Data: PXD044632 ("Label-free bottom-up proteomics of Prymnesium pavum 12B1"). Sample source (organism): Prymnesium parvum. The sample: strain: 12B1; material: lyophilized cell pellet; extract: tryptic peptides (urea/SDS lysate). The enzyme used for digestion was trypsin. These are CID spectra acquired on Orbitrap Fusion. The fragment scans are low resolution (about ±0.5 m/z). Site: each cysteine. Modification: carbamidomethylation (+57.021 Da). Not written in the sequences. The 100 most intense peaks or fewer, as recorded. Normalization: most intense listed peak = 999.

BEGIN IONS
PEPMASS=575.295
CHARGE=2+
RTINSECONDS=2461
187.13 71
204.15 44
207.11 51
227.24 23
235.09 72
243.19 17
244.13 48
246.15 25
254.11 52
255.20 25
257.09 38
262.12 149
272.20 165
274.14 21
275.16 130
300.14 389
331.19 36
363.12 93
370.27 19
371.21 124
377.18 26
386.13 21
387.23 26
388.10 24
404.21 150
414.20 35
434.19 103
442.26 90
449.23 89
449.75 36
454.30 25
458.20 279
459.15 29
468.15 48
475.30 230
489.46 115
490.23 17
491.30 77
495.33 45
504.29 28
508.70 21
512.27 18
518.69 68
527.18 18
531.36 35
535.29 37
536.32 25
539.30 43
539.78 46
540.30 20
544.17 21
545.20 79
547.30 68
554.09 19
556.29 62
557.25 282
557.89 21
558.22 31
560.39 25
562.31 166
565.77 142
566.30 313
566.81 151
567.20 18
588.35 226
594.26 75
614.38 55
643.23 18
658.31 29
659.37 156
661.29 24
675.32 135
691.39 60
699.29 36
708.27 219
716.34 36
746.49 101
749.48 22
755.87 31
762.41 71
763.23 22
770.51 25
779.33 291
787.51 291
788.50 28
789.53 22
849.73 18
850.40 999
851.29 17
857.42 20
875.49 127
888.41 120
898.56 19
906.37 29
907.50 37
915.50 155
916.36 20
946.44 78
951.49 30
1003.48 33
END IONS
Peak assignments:
m/z 187.13: y2-NH3
m/z 204.15: y2
m/z 207.11: a2
m/z 235.09: b2
m/z 275.16: y3
m/z 363.12: b3
m/z 387.23: y4-NH3
m/z 404.21: y4
m/z 449.23: y9-H2O²⁺
m/z 458.20: y5-NH3 or y9²⁺
m/z 475.30: y5
m/z 491.30: b4
m/z 544.17: b5-H2O
m/z 545.20: b5-NH3
m/z 562.31: b5
m/z 566.30: precursor-H2O²⁺
m/z 588.35: y6
m/z 658.31: b6-NH3
m/z 659.37: y7
m/z 675.32: b6
m/z 746.49: b7
m/z 787.51: y8
m/z 788.50: y8 13C
m/z 857.42: b8-H2O
m/z 875.49: b8
m/z 915.50: y9
m/z 916.36: y9 13C
m/z 946.44: b9
m/z 1003.48: b10
Rank 1: AYQQALAEAGK (prob. 99%)
Mods: none; Elemental formula: C50H80N14O17; Bonds covered: 9 of 10; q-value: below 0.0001; Source protein: peptide-methionine (S)-S-oxide reductase (AB1Y20_016473, A0AB34IFX7); Residues: 206-216; Measured neutral mass: 1148.575 Da; Order not shown by the fragments: A1-Y2